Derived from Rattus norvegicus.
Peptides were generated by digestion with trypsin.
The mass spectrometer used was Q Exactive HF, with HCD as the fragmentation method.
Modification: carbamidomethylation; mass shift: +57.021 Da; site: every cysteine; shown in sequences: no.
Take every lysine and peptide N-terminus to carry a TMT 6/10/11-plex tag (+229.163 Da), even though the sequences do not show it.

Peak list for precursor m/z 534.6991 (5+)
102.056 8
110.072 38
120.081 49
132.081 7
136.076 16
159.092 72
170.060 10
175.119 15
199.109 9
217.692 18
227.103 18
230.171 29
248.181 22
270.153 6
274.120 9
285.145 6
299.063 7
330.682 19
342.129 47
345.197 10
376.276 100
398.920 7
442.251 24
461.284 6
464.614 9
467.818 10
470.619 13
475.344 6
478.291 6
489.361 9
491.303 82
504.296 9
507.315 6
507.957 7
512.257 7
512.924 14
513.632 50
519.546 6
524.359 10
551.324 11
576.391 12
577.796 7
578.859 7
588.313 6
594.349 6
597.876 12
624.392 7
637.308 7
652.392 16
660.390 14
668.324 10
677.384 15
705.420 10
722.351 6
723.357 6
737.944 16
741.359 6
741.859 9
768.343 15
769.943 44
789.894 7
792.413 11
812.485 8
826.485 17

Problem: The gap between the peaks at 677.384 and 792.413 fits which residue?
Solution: With a residue mass of 115.027, aspartate (D) matches the gap of 115.029.

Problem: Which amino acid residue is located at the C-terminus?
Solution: That is lysine (K).

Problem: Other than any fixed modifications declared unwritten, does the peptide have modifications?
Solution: Yes, the peptide bears oxidation on M6.

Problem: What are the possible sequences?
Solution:
#1 IKPHLM[Oxidation]SQELPEDWDK | confident

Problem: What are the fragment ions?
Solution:
376.276 → y1 +K
491.303 → y2 +D
677.384 → y3 +W
792.413 → y4 +D
467.818 → b4²⁺
524.359 → b5²⁺ +L
597.876 → b6²⁺ +M[Oxidation]
398.920 → b6³⁺
705.420 → b8²⁺ +SQ
470.619 → b8³⁺
769.943 → b9²⁺ +E
513.632 → b9³⁺
826.485 → b10²⁺ +L
551.324 → b10³⁺
330.682 → y3-NH3²⁺
199.109 → PE-CO internal
227.103 → PE internal
342.129 → PED internal
102.056 → immonium E
110.072 → immonium H
159.092 → immonium W
230.171 → tag ion

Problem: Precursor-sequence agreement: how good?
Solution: Calculated m/z: 534.6973; error: +3.3 ppm.

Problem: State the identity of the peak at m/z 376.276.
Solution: The ion y1 gives the peak at m/z 376.276; it corresponds to the last residue (K), charge 1+.

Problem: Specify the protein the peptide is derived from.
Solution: Protein disulfide-isomerase (P4hb, P04785), residues 353 to 368.

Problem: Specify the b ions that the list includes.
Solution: b4, b5, b6, b8, b9 and b10.